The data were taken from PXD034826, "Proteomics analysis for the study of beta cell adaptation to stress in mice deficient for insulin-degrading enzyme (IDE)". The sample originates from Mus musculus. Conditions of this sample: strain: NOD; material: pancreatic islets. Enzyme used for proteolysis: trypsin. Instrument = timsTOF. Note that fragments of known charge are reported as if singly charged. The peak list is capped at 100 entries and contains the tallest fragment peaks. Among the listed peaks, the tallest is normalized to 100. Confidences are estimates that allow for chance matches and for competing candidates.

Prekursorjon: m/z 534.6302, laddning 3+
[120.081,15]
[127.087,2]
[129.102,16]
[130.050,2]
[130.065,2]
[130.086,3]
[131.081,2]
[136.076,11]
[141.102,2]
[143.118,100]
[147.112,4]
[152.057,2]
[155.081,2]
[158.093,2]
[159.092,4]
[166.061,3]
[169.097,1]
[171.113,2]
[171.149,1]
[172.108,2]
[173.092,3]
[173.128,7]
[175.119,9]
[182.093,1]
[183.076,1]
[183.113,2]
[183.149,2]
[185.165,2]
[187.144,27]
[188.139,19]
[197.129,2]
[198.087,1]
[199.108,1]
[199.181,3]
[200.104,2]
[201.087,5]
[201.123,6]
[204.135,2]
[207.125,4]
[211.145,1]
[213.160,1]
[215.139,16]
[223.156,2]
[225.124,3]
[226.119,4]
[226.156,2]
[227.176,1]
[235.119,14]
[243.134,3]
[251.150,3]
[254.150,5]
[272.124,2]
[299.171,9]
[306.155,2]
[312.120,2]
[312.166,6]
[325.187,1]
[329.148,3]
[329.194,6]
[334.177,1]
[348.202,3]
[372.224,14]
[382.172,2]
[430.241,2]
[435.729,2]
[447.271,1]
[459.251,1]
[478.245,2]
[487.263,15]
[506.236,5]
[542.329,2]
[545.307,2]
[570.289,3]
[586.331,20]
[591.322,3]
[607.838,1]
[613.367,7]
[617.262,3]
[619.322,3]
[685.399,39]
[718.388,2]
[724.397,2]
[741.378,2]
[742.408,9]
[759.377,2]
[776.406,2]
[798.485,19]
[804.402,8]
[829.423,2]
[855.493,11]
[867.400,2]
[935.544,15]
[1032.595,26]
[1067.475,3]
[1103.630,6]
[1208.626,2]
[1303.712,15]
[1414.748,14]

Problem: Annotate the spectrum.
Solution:
* 143.118 = a1
* 685.399 = y7
* 1032.595 = y10
* 586.331 = y6
* 798.485 = y8
* 487.263 = y5
* 1303.712 = y13
* 935.544 = y9
* 235.119 = int. PH
* 1414.748 = y14-NH3
* 175.119 = y1
* 299.171 = b2
* 804.402 = b7
* 329.194 = y3
* 312.166 = y3-NH3
* 1103.630 = y11
* 201.087 = int. AE
* 207.125 = int. PH-CO
* 348.202 = int. PHI
* 173.092 = int. AE-CO
* 251.150 = int. HI
* 329.148 = int. QAE
* 570.289 = b5
* 272.124 = int. AEA
* 185.165 = int. IV-CO
* 155.081 = int. PG
* 171.113 = b1
* 223.156 = int. HI-CO
* 127.087 = int. PG-CO
* 776.406 = a7
* 158.093 = y1-NH3
* 200.104 = int. QA
* 430.241 = y4
* 306.155 = int. APH
* 141.102 = int. AP-CO
* 172.108 = int. QA-CO
* 447.271 = int. PHIV
* 183.076 = int. AE-H2O
* 607.838 = y12-H2O++
* 169.097 = int. AP
* 459.251 = b8++
* 213.160 = int. IV
* 199.108 = int. TP

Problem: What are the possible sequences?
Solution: [Carbamidomethyl]-LQAEAPHIVVGTPGR, probability 90%

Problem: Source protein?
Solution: Eukaryotic initiation factor 4A-II (Eif4a2, P10630), residues 148 to 162.

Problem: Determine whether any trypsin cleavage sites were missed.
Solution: Missed sites: 0.

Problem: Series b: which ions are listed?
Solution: b1, b2, b5, b7 and b8.

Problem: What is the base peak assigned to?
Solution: The ion a1 gives the peak at m/z 143.118; it corresponds to the first residue (L), charge 1+, minus CO.